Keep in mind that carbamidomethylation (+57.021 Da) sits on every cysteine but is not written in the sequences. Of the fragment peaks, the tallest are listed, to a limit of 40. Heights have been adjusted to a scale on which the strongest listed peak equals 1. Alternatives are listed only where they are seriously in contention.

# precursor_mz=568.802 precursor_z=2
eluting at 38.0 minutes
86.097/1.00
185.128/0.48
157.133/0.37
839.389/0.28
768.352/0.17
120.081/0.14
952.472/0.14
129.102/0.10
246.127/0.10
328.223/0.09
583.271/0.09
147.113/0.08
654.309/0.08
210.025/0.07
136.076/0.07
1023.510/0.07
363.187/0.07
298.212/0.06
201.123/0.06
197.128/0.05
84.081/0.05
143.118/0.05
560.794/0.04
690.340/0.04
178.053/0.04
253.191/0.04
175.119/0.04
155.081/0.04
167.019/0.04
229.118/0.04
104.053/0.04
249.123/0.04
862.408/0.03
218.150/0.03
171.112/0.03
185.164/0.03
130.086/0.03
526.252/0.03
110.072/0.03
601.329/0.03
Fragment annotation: {"y_1 +K": 147.11, "y_3 +TD": 363.19, "y_4 +Y": 526.25, "y_5 +G": 583.27, "y_6 +A": 654.31, "y_7 +N": 768.35, "y_8 +A": 839.39, "y_9 +I": 952.47, "y_10 +A": 1023.51, "b_2 +IA": 185.13, "b_3 +I": 298.21, "y_1-H2O": 129.10, "y_1-NH3": 130.09, "a_2": 157.13, "imm(K-NH3)": 84.08, "imm(L/I)": 86.10, "imm(Y)": 136.08}
Proposed peptides: {"IAIANAGYTDK": "secure"}
Molecular formula: C50H81N13O17
Bond coverage: 9 of 10
Neutral mass: 1135.589 Da
Order not shown by the fragments: T9-D10

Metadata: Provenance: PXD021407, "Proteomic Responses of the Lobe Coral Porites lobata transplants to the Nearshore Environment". In terms of species, the sample is from Porites lobata. The sample: material: coral fragment; extract: host S9 post-mitochondrial protein fraction, tryptic digest. The digest was prepared with trypsin. The fragmentation method was HCD, and the measurements were made on Q Exactive.